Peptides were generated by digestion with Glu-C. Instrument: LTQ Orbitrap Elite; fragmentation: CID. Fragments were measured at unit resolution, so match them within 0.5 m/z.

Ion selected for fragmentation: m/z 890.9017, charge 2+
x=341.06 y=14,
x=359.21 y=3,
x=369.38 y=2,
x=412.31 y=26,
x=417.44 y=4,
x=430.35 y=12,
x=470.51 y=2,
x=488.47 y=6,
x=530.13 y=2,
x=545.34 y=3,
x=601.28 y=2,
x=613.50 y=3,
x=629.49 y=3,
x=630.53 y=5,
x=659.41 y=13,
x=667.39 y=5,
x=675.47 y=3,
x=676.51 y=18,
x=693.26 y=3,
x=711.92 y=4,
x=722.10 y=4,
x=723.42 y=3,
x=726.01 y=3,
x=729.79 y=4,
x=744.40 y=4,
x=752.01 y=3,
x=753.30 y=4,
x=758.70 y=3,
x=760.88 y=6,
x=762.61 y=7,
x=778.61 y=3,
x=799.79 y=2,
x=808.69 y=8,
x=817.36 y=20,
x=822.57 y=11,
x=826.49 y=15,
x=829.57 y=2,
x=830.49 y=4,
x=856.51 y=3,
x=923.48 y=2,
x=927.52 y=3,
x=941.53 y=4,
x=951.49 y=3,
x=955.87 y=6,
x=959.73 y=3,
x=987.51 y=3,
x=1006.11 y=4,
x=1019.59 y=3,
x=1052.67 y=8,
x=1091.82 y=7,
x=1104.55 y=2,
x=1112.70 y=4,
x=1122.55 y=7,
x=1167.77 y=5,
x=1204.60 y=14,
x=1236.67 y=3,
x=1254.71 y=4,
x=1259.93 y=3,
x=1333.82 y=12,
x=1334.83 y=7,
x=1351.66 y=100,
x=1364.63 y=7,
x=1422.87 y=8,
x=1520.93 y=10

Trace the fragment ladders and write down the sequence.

The precursor sits at m/z 890.9017 with charge 2+, so the neutral mass is 1779.789 Da.

Stepping through the y ions from the C-terminus, beginning from water plus a proton (19.018):
y 417.44: +398.42 = an unresolved gap
y 545.34: +127.90 = K/Q
y 659.41: +114.07 = N
y 822.57: +163.16 = Y
y 951.49: +128.92 = E
y 1052.67: +101.18 = T
y 1167.77: +115.10 = D
y 1254.71: +86.94 = S
y 1351.66: +96.95 = P
y 1422.87: +71.21 = A
MH+ exceeds the last y ion by 357.93, corresponding to an unresolved gap

The b ions, taken from the N-terminus, build up from a proton (1.007):
b 359.21: +358.20 = an unresolved gap
b 430.35: +71.14 = A
b 830.49: +400.14 = an unresolved gap
b 959.73: +129.24 = E
b 1122.55: +162.82 = Y
b 1364.63: +242.08 = possibly E + L/I, or K/Q + N
b 1520.93: +156.30 = R
Subtracting water and the last b ion from MH+: 241.86 = possibly E + L/I, or K/Q + N

From these steps alone: (358.20 Da)APSDTEYN(K/Q)R(241.86 Da).

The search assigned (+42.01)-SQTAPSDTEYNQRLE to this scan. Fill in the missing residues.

- (+42.01)-SQT: calculated 358.149, observed 358.20
- LE: calculated 242.127, observed 241.86
The whole peptide comes to 1779.791 Da, against 1779.789 measured.

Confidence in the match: high, 99%
Annotation:
341.06	b3-H2O
359.21	b3
412.31	b4-H2O
417.44	y3
430.35	b4
545.34	y4
659.41	y5
676.51	y11++
762.61	y13++
817.36	b14++ or y14-H2O++
822.57	y6
826.49	y14++
830.49	b8
941.53	b9-H2O
951.49	y7
959.73	b9
1052.67	y8
1104.55	b10-H2O
1122.55	b10
1167.77	y9
1254.71	y10
1333.82	y11-H2O
1351.66	y11
1364.63	b12
1422.87	y12
1520.93	b13